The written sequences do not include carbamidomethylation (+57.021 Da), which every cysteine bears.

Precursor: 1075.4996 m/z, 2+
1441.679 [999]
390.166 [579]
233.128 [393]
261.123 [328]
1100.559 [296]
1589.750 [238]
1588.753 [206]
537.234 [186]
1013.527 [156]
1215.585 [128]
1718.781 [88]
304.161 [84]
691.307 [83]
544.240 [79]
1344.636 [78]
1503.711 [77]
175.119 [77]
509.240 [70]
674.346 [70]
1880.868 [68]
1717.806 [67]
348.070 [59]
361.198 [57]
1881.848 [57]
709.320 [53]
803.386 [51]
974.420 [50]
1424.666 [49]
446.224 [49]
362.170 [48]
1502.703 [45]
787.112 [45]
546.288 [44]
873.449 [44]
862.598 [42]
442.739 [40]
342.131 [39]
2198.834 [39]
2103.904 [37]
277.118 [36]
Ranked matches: {"TAPYEFPEDSPIEQLEER": 0.99}
Mods: none
Elemental formula: C95H140N22O35
Monoisotopic mass: 2148.9851 Da
Mass error: -0.2 ppm
Matched intensity: 84%
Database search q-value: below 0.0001
Source protein: AMP deaminase (ampd2a, A0A8C4I0F2)
Protein positions: 208-225
Neutral mass: 2148.985 Da
Order taken from the database: T1-P3, Y4-E5, P11-I12
Annotation: 175.119 [y1], 304.161 [y2], 546.288 [y4], 674.346 [y5], 803.386 [y6], 1013.527 [y8], 1100.559 [y9], 1215.585 [y10], 1344.636 [y11], 1441.679 [y12], 1588.753 [y13], 1880.868 [y15], 709.320 [b6], 1717.806 [b15], 1424.666 [y12-NH3], 544.240 [b5-H2O], 691.307 [b6-H2O], 233.128 [int(PY-CO)], 261.123 [int(PY)], 277.118 [int(EF)], 342.131 [int(PED)], 390.166 [int(PYE)], 537.234 [int(PYEF)], 1589.750 [y13 isotope]

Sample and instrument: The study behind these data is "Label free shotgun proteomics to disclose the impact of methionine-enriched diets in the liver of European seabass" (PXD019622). The origin of the sample is Dicentrarchus labrax. European seabass juveniles were fed plant-based diets with four dietary methionine levels (0.77%, 1%, 1.36% and 1.66% w/w; 1% is the reference diet) for 85 days in triplicate tanks. Liver proteomes of three fish per tank (nine per diet) were compared by label-free shotgun proteomics to assess the hepatic response to methionine supplementation. Sample conditions: material: liver; time: 85 days of feeding. The digest was prepared with trypsin. Instrument of acquisition: Q Exactive.